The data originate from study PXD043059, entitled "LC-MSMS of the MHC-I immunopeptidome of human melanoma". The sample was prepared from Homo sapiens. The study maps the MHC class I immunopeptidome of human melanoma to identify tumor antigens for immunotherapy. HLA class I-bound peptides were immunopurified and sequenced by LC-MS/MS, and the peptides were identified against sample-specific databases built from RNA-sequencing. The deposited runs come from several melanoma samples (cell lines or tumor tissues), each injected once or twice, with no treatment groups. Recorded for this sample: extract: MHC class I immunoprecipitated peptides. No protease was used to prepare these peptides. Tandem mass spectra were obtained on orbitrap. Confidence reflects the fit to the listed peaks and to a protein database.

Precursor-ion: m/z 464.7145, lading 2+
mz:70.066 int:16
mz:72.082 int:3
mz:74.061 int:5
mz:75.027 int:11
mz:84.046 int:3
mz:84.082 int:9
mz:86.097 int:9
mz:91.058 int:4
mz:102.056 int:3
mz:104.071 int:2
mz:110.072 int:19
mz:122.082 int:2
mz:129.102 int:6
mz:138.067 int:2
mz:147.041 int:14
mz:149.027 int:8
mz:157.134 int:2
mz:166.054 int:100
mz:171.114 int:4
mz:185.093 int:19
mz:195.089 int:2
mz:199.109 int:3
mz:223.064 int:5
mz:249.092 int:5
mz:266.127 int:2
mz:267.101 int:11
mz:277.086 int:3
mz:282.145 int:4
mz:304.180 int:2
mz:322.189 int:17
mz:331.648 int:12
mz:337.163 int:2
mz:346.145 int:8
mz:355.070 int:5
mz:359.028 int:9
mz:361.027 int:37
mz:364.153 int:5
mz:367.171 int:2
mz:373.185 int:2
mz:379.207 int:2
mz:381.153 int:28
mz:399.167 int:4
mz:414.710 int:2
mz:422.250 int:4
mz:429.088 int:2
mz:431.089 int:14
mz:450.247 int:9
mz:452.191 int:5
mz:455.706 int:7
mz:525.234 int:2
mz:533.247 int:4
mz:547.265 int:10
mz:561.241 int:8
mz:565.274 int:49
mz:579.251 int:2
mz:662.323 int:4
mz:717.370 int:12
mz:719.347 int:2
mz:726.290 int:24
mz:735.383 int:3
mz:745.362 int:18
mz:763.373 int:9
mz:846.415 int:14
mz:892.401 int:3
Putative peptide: LAHGADPTM[Oxidation] - near certain, 99%
Elemental formula: C38H61N11O14S | Monoisotopic mass: 927.4120 Da | Intensity explained: 63% | Protein: Poly [ADP-ribose] polymerase tankyrase-1 (TNKS, O95271) | Precursor neutral mass: 927.414 Da | Order taken from the database: L1-H3
Fragment annotation: y(1) at 166.054, y(2) at 267.101, y(3) at 364.153, b(3) at 322.189, b(4) at 379.207, b(5) at 450.247, b(6) at 565.274, b(7) at 662.323, b(8) at 763.373, y(1)-CH4SO at 102.056, y(2)-H2O at 249.092, y(3)-H2O at 346.145, y(7)-H2O at 726.290, y(8)-H2O 2+ at 399.167, b(3)-H2O at 304.180, b(6)-H2O at 547.265, b(8)-H2O at 745.362, b(8)-H2O 2+ at 373.185, a(2) at 157.134, a(5) at 422.250, a(8) at 735.383, prec-H2O 2+ at 455.706, PT-CO internal at 171.114, HG internal at 195.089, PT internal at 199.109, AHG internal at 266.127, AHGA internal at 337.163, HGAD internal at 381.153, P immonium at 70.066, T immonium at 74.061, L/I immonium at 86.097, H immonium at 110.072